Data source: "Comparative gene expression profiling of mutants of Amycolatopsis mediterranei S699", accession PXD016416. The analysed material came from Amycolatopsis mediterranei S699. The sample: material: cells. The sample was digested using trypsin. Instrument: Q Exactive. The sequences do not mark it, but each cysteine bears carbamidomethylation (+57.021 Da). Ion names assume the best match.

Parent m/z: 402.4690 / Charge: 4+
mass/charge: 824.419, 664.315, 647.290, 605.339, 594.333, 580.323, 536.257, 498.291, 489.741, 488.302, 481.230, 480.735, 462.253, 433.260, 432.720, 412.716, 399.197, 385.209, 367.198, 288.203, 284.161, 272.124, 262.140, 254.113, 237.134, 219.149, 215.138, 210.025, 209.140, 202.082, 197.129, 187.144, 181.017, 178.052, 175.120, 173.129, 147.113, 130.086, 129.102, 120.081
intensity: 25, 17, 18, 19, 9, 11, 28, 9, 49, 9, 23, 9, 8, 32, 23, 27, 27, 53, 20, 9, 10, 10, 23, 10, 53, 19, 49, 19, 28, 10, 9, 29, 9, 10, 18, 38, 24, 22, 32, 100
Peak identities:
- y1, 147.113
- y2, 262.140
- y3, 399.197
- y4, 536.257
- y5, 664.315
- y7 2+, 432.720
- y8 2+, 489.741
- b2, 215.138
- y1-H2O, 129.102
- y1-NH3, 130.086
- y5-NH3, 647.290
- y8-H2O 2+, 480.735
- y8-NH3 2+, 481.230
- b2-H2O, 197.129
- b3-H2O, 284.161
- b4-H2O, 385.209
- b5-H2O, 498.291
- a2, 187.144
- NS internal, 202.082
ID: ITSTLINSLQHHDK
Estimated confidence: almost certain
Elemental formula: C69H115N21O23
Theoretical neutral mass: 1605.8475 Da
Bonds covered: 8 of 13
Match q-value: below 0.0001
Protein: Acetyl-CoA acetyltransferase (RAM_41655, A0A9R0UDH0)
Position in protein: 370-383
Protein's organism: Amycolatopsis mediterranei
Precursor neutral mass: 1605.847 Da
Residues the ladder does not order: I1-T2, S3-I6, S8-L9